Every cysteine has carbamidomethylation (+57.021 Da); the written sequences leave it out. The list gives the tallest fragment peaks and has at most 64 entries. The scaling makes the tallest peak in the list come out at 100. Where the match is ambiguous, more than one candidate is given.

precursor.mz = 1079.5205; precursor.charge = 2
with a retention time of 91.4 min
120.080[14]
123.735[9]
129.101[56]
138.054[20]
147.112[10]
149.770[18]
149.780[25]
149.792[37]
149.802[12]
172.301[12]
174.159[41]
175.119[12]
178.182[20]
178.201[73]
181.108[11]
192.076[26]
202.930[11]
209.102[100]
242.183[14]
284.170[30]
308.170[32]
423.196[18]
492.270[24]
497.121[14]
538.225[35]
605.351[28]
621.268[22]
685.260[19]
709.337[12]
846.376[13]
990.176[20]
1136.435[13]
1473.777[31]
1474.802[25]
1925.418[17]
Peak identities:
147.112,y1
284.170,y2
492.270,y4
605.351,y5
1473.777,y14
209.102,b2
308.170,b3
423.196,b4
538.225,b5
685.260,b6
129.101,y1-H2O
181.108,a2
Rank 1: AHVDDM[+15.9949]PNALSALSDLHAHK (strong, 90%)
Mods: oxidation on M6
Molecular formula: C91H144N28O31S
Precursor mass error: -0.4 ppm
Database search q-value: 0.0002
From protein: Hemoglobin subunit alpha (HBA1, P69905)
Residues: 72-91
Species: Homo sapiens
Neutral mass: 2157.026 Da
Stretches of unproven order: A1-H2, P7-D15, H17-A18

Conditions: Species: Homo sapiens. Recorded for this sample: material: hemodialysis membrane eluate; clinical group: end stage renal disease; treatment: hemodialysis; extract: chaotropic buffer elution; method: Orbitrap Fusion Lumos. Digestion was done with trypsin. Fragmentation mode: HCD.